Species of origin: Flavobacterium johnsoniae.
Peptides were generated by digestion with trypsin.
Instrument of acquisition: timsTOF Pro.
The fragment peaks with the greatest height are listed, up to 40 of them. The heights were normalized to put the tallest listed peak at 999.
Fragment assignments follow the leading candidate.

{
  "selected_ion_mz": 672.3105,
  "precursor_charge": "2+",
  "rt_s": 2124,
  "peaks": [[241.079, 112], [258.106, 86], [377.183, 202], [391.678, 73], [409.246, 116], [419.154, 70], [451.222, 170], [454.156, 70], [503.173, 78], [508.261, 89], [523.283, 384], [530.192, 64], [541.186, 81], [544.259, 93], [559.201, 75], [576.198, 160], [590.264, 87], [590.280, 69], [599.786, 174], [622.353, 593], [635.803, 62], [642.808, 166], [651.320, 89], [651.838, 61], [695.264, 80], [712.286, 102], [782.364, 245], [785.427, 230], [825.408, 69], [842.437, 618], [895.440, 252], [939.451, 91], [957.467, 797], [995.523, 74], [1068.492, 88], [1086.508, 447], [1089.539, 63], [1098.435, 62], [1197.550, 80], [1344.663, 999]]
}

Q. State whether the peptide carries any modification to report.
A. The answer is no.

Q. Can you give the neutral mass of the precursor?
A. Applying (m/z − 1.00728) × 2 yields 1342.606 Da.

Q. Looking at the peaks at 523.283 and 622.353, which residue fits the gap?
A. gap=99.070; residue=valine (V); residue mass=99.068

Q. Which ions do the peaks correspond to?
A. 409.246 y3; 523.283 y4; 622.353 y5; 785.427 y6; 842.437 y7; 957.467 y8; 1086.508 y9; 258.106 b3; 559.201 b6; 1098.435 b10; 825.408 y7-NH3; 939.451 y8-H2O; 1068.492 y9-H2O; 1197.550 y10-H2O; 541.186 b6-H2O; 377.183 int(YVN)

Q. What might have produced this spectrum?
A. {"GAEEDGYVNYVK": 0.99}

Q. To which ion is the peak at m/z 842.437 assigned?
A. The ion y7 accounts for m/z 842.437: the last 7 residues (GYVNYVK), charge 1+.

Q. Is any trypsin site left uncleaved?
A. No, none.

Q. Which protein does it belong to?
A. Glutamate dehydrogenase (SAMN05444388_109106, A0A1M5S3S6), residues 416 to 427.

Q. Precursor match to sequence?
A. Since the calculated m/z is 672.3093, the error works out to +1.7 ppm.